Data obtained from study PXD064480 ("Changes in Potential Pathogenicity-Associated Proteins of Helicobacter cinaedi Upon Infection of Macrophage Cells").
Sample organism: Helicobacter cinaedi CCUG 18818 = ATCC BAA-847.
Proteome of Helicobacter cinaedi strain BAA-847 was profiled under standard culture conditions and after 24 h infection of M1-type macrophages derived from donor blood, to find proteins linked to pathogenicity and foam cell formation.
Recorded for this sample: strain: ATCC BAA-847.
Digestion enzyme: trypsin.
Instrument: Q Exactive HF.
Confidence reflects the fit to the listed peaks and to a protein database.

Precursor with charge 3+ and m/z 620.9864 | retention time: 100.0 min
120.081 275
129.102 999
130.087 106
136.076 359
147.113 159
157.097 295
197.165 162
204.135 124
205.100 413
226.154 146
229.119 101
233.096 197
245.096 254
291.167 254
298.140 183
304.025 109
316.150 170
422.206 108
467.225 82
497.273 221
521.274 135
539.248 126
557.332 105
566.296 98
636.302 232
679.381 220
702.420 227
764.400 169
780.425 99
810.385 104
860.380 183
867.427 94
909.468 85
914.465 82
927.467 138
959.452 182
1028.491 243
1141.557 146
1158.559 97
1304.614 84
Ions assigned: 147.113 [y1 +K] | 204.135 [y2 +G] | 291.167 [y3 +S] | 422.206 [y4 +M] | 521.274 [y5 +V] | 636.302 [y6 +D] | 764.400 [y7 +K] | 927.467 [y8 +Y] | 1304.614 [y11 +FET] | 810.385 [y14^2+ +DSL] | 557.332 [b5] | 129.102 [y1-H2O] | 130.087 [y1-NH3] | 298.140 [int IDS-H2O] | 316.150 [int IDS] | 120.081 [immonium F] | 136.076 [immonium Y]
Hits:
- KIDSLFETYKDVMSGK (very strong, 99%)
Modifications: none | Chemical formula: C83H133N19O27S | Calculated monoisotopic mass: 1859.9339 Da | Intensity explained: 49% | Bonds covered: 10 of 15 | Protein match: Periplasmic protein (HCBAA847_2262, A0AAI8QHX2) | Location: 132-147 | Organism: Helicobacter cinaedi | Observed mass: 1859.937 Da